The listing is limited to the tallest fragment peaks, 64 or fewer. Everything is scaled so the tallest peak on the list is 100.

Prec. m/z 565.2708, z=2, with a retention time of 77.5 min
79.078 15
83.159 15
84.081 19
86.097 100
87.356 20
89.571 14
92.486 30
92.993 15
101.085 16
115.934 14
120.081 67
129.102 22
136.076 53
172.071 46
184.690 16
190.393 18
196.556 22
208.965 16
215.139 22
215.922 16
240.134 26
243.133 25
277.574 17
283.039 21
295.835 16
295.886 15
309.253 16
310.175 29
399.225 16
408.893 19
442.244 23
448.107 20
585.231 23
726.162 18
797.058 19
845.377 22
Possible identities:
1. GNIFLC(+57.02)DYK	high
PTMs: carbamidomethylation on C6 | Chemical formula: C51H76N12O15S | Calculated mass: 1128.5274 Da | Precursor error: -0.3 ppm | Cleavages seen: 4 of 8 | Neutral mass: 1128.527 Da
Peaks accounted for:
79.078 15 ?
83.159 15 ?
84.081 19 K-NH3 immonium
86.097 100 L/I immonium
87.356 20 ?
89.571 14 ?
92.486 30 ?
92.993 15 ?
101.085 16 ?
115.934 14 ?
120.081 67 F immonium
129.102 22 y1-H2O
136.076 53 Y immonium
172.071 46 b2
184.690 16 ?
190.393 18 ?
196.556 22 ?
208.965 16 ?
215.139 22 ?
215.922 16 ?
240.134 26 ?
243.133 25 ?
277.574 17 ?
283.039 21 ?
295.835 16 ?
295.886 15 ?
309.253 16 ?
310.175 29 y2
399.225 16 ?
408.893 19 ?
442.244 23 ?
448.107 20 ?
585.231 23 y4
726.162 18 ?
797.058 19 ?
845.377 22 y6

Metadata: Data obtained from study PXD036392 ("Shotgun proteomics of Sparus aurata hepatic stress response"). The sample was prepared from Sparus aurata. Sample details: material: liver; trial: net handling; time: 45 days. Proteins were proteolysed with trypsin. Spectra were acquired on Q Exactive.